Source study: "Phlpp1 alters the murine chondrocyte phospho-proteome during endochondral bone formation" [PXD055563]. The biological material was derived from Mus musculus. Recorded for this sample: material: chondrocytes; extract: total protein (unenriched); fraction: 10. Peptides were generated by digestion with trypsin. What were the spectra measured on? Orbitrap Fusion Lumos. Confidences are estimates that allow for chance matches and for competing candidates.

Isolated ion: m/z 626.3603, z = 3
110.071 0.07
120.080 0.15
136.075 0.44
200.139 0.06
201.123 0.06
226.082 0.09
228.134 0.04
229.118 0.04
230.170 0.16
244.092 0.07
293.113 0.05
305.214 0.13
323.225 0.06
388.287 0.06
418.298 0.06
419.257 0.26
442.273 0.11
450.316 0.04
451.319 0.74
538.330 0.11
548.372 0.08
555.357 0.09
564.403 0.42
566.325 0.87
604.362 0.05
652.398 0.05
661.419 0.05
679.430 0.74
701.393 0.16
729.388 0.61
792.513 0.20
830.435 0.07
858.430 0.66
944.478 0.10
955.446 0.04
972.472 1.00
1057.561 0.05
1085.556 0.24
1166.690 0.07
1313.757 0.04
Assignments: 120.080 Imm-F, 136.075 Imm-Y, 200.139 internal NL-CO, 201.123 internal ID-CO, 226.082 internal EN-H2O, 228.134 internal NL, 229.118 internal ID, 244.092 internal EN, 293.113 internal YE, 305.214 whole tag, 419.257 b1, 451.319 y1, 538.330 a2, 564.403 y2, 566.325 b2, 661.419 y3-H2O, 679.430 y3, 701.393 a3, 729.388 b3, 792.513 y4, 830.435 a4, 858.430 b4, 944.478 a5, 955.446 b5-NH3, 972.472 b5, 1057.561 a6, 1085.556 b6
Candidate peptides: {"[TMTpro]-NFYENLIDLK[TMTpro]": "99%"}
Calculated mass: 1876.0591 Da
Bonds covered: 9 of 9
From protein: Regulator of nonsense transcripts 2 (Upf2, A2AT37)
Protein positions: 465-474
Organism: Mus musculus